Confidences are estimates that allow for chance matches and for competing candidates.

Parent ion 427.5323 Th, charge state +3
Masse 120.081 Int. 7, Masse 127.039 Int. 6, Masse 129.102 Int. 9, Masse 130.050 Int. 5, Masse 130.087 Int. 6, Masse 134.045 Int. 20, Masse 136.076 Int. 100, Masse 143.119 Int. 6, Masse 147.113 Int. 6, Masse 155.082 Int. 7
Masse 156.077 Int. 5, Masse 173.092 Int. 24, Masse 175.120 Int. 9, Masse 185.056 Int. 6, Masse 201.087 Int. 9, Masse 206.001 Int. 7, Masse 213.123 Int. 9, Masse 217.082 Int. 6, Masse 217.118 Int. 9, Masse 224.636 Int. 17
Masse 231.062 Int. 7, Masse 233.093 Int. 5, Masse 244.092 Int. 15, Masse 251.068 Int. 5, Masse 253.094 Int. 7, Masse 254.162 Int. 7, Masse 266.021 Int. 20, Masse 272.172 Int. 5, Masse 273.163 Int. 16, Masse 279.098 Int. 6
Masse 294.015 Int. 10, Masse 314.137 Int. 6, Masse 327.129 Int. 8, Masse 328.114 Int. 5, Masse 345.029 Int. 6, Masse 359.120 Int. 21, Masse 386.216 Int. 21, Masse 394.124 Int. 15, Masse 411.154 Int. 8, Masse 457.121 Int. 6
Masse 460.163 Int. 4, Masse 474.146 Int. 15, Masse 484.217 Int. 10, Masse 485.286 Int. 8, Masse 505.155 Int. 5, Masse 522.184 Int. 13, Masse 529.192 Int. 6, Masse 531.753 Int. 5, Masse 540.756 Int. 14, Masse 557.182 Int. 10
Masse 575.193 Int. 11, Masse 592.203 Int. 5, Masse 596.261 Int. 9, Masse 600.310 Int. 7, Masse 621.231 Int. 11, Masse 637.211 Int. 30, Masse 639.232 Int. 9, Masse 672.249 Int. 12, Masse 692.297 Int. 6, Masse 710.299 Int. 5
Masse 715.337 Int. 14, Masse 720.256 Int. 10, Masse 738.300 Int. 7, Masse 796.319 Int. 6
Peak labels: 175.12 = y1 +R; 386.22 = y3 +PN; 485.29 = y4 +V; 600.31 = y5 +D; 715.34 = y6 +D; 484.22 = y8^2+ +DH; 540.76 = y9^2+ +L; 201.09 = b2 +AE; 796.32 = b7; 531.75 = y9-18^2+; 173.09 = a2
Suggested sequence: AELDHDDVPNR
Confidence: very high, 99%
Not ruled out: -
Molecular formula: C52H81N17O21
Error: -3.3 ppm
Share of listed intensity explained: 18%
Bond coverage: 7 of 10
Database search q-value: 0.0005
Protein's organism: Aspergillus oryzae
Observed mass: 1279.575 Da

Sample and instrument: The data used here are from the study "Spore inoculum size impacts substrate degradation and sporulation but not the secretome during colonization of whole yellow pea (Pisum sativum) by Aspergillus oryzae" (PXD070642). Species listed for the study: Lathyrus oleraceus and Aspergillus oryzae RIB40. The study asks how spore inoculum size affects solid-state fermentation of whole yellow pea by Aspergillus oryzae, grown for 7 days. Aqueous extracts of colonized peas from different inoculum sizes were compared by secretome proteomics, alongside enzyme assays, colonization, biomass loss and sporulation. The proteins were cleaved with trypsin. Instrument of acquisition: Orbitrap Exploris 480.